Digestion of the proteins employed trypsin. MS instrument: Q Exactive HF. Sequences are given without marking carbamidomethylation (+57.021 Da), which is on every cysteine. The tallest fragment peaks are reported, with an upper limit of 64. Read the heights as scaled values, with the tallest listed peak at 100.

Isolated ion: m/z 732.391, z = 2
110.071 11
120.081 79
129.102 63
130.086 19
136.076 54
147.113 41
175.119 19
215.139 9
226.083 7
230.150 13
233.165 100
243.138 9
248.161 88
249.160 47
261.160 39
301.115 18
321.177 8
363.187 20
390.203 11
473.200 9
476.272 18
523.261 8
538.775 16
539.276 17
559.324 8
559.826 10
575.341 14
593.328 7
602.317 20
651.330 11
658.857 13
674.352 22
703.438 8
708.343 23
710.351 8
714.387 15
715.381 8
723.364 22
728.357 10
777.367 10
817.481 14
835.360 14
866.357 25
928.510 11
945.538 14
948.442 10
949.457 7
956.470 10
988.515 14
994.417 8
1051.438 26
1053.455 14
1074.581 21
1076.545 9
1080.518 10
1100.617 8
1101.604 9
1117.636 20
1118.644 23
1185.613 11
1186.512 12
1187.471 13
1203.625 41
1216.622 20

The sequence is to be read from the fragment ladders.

The 2+ precursor at m/z 732.391 corresponds to a neutral mass of 1462.767 Da.

y ions: C-terminus first, starting mass water plus a proton (19.018):
y1 147.113: +128.095 = K
y2 248.161: +101.048 = T
y3 363.187: +115.026 = D
y4 476.272: +113.085 = L/I
y5 575.341: +99.069 = V
y6 703.438: +128.097 = K
y7 817.481: +114.043 = N
y8 945.538: +128.057 = Q
y9 1074.581: +129.043 = perhaps E
y10 1203.625: +129.044 = E
Difference between MH+ and the last y ion: 260.15 = a gap consistent with F + L/I

We read the b series from the N-terminus, starting from a proton (1.007):
b2 261.160: +260.153 = a gap consistent with F + L/I
b3 390.203: +129.043 = E
b? 988.515: +598.312 = an unresolved gap
b? 1101.604: +113.089 = L/I
b? 1216.622: +115.018 = D
Interval from the last b ion to the full peptide (MH+ less H2O): 229.14 = a gap consistent with K + T

These singly charged ions give only part of the sequence: (260.153 Da)E(129.043 Da)QNKVLDTK. L = Leu or Ile.

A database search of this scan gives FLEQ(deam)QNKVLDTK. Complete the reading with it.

The gap of 260.153 is FL, calculated 260.152.
The gap of 129.043 is Q(deam), calculated 129.043.
Its calculated mass is 1462.767 Da, and the precursor gives 1462.767.

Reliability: 0.98
What each peak is: 120.081: imm F; 129.102: y1-H2O+; 130.086: y1-NH3+; 147.113: y1+; 230.150: y2-H2O+; 233.165: a2+; 248.161: y2+; 261.160: b2+; 363.187: y3+; 390.203: b3+; 476.272: y4+; 575.341: y5+; 602.317: y10++; 658.857: y11++; 703.438: y6+; 817.481: y7+; 928.510: y8-NH3+; 945.538: y8+; 988.515: b8+; 1074.581: y9+; 1101.604: b9+; 1185.613: y10-H2O+; 1203.625: y10+; 1216.622: b10+